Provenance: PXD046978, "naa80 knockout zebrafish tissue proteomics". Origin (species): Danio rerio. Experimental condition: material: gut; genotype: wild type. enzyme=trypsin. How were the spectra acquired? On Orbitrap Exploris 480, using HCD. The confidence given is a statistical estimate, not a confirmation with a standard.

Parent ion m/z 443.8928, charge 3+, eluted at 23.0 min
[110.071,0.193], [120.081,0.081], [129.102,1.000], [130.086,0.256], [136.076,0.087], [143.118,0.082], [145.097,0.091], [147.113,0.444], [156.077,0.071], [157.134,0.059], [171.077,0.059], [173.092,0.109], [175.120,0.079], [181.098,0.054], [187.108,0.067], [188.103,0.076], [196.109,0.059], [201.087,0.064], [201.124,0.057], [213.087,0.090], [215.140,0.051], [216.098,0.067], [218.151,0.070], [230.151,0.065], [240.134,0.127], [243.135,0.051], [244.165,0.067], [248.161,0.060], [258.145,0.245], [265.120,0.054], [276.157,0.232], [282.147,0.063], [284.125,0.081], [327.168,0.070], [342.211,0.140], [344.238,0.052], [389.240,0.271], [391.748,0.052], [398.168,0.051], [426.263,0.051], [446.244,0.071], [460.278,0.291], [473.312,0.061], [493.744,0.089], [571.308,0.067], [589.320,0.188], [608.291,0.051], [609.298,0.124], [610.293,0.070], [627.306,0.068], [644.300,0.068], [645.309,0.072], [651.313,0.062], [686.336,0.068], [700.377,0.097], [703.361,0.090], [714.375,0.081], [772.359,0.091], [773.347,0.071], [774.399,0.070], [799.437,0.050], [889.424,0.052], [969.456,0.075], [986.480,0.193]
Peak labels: 147.113 (y1 +K); 276.157 (y2 +E); 389.240 (y3 +L); 460.278 (y4 +A); 589.320 (y5 +E); 703.361 (y6 +N); 774.399 (y7 +A); 889.424 (y8 +D); 986.480 (y9 +P); 493.744 (y9^2); 216.098 (b2 +NT); 627.306 (b6); 129.102 (y1-18); 130.086 (y1-17); 258.145 (y2-18); 571.308 (y5-18); 686.336 (y6-17); 969.456 (y9-17); 327.168 (b3-17); 609.298 (b6-18); 188.103 (a2); 173.092 (int. EA-28); 201.087 (int. EA); 213.087 (int. PD); 215.140 (int. LE-28); 230.151 (int. TK); 243.135 (int. LE); 284.125 (int. PDA); 398.168 (int. PDAN)
Putative IDs:
- NTKPDANEALEK	confident, 99%
Theoretical neutral mass: 1328.6572 Da; Mass error: -0.5 ppm; Backbone bonds with an ion: 10 of 11; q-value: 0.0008; Precursor neutral mass: 1328.657 Da; Stretches of unproven order: N1-T2